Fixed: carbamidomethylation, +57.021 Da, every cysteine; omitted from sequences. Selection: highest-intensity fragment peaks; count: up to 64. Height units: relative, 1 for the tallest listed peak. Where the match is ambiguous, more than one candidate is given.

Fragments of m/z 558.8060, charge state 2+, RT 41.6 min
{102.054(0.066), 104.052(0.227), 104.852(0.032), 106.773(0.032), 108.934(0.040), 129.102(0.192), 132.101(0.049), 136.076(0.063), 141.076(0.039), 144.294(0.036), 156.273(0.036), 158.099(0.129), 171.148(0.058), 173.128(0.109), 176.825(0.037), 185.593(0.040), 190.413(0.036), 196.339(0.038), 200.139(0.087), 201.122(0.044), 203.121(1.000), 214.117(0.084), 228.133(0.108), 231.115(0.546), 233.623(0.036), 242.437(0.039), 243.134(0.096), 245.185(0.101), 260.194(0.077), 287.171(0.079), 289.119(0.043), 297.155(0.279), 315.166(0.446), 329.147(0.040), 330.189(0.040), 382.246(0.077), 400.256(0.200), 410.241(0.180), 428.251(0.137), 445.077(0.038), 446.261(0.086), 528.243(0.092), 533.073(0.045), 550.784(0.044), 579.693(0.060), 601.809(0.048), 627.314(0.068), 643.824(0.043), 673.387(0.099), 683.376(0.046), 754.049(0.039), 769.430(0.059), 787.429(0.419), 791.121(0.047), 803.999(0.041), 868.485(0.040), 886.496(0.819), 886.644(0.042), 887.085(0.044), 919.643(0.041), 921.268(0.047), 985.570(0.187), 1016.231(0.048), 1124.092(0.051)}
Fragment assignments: 132.101 y1 +L, 260.194 y2 +K, 673.387 y6, 787.429 y7 +N, 886.496 y8 +V, 985.570 y9 +V, 231.115 b2 +MV, 330.189 b3 +V, 428.251 y4-NH3, 769.430 y7-H2O, 868.485 y8-H2O, 203.121 a2, 200.139 int(AK), 214.117 int(VN), 228.133 int(NI), 104.052 Imm-M
Rank 1: MVVNIDNAKL
Confidence in the match: 99%
Formula: C48H85N13O15S | Precursor error: -3.1 ppm | Matched intensity: 52% | Taxon: Homo sapiens | Neutral mass: 1115.597 Da | Order not shown by the fragments: I5-A8

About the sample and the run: Source species: Homo sapiens. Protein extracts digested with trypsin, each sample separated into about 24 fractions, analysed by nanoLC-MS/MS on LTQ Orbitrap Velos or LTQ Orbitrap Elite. Fragmentation | HCD.